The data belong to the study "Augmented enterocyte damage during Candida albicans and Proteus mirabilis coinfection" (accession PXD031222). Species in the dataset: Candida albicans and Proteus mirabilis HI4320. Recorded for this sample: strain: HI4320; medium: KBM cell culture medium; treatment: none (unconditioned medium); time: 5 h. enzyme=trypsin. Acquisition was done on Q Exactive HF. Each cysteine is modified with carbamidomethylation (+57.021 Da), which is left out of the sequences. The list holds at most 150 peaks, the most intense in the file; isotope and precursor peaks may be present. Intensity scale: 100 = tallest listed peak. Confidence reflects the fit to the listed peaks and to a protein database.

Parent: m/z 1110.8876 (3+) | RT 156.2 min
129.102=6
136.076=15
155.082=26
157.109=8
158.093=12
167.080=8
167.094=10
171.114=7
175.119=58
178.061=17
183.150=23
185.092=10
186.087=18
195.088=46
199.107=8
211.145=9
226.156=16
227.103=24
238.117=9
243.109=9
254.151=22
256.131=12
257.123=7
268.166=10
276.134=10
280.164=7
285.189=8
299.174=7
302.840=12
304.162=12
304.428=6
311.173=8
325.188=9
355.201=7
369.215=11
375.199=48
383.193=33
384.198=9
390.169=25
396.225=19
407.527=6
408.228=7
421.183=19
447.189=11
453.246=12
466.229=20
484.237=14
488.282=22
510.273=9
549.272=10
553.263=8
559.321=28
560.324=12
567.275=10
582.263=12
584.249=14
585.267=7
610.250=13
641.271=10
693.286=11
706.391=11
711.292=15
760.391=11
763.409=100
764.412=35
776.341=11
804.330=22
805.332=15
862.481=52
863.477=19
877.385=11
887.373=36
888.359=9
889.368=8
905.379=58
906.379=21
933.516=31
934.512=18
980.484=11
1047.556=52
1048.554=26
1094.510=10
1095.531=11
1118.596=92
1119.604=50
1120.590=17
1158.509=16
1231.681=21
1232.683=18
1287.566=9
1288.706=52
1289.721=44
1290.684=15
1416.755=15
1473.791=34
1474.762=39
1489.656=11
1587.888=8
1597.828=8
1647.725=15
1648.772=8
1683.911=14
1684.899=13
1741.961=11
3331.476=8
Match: GHPEYGYTPGVETTTGPLGQGIANAVGFAIAER
Reliability: 99%
Mods: none
Formula: C148H224N40O48
Precursor mass error: +2.8 ppm
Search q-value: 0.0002
Protein: Transketolase (tktA, B4EUH6)
Termini: one end was not made by the enzyme
Order not shown by the fragments: G1-H2, P3-E4, P9-V11, T15-G16, P17-L18
Assigned peaks:
| m/z | ion |
|---|---|
| 175.119 | y1 |
| 304.162 | y2 |
| 375.199 | y3 |
| 488.282 | y4 |
| 559.321 | y5 |
| 280.164 | y5^2+ |
| 706.391 | y6 |
| 763.409 | y7 |
| 862.481 | y8 |
| 933.516 | y9 |
| 1047.556 | y10 |
| 1118.596 | y11 |
| 1231.681 | y12 |
| 1288.706 | y13 |
| 1416.755 | y14 |
| 1473.791 | y15 |
| 1683.911 | y17 |
| 195.088 | b2 |
| 421.183 | b4 |
| 584.249 | b5 |
| 641.271 | b6 |
| 804.330 | b7 |
| 905.379 | b8 |
| 1158.509 | b11 |
| 1287.566 | b12 |
| 1489.656 | b14 |
| 1647.725 | b16 |
| 157.109 | y1-H2O |
| 158.093 | y1-NH3 |
| 887.373 | b8-H2O |
| 167.094 | a2 |
| 776.341 | a7 |
| 877.385 | a8 |
| 155.082 | internal PG |
| 171.114 | internal LG |
| 183.150 | internal PL-CO |
| 186.087 | internal GQ |
| 199.107 | internal TP |
| 211.145 | internal PL |
| 227.103 | internal PE |
| 238.117 | internal TPG-H2O |
| 243.109 | internal GQG |
| 254.151 | internal PGV |
| 256.131 | internal TPG |
| 257.123 | internal ANA |
| 268.166 | internal GPL |
| 276.134 | internal GFA |
| 299.174 | internal LGQ |
| 325.188 | internal GPLG |
| 369.215 | internal TGPL |
| 383.193 | internal PGVE |
| 390.169 | internal PEY |
| 396.225 | internal PLGQ |
| 447.189 | internal PEYG |
| 453.246 | internal PLGQG |
| 484.237 | internal PGVET |
| 610.250 | internal PEYGY |
| 136.076 | imm(Y) |
| 384.198 | internal PGVE isotope |
| 560.324 | y5 isotope |
| 764.412 | y7 isotope |
| 805.332 | b7 isotope |
| 863.477 | y8 isotope |
| 906.379 | b8 isotope |
| 934.512 | y9 isotope |
| 1048.554 | y10 isotope |
| 1119.604 | y11 isotope |
| 1232.683 | y12 isotope |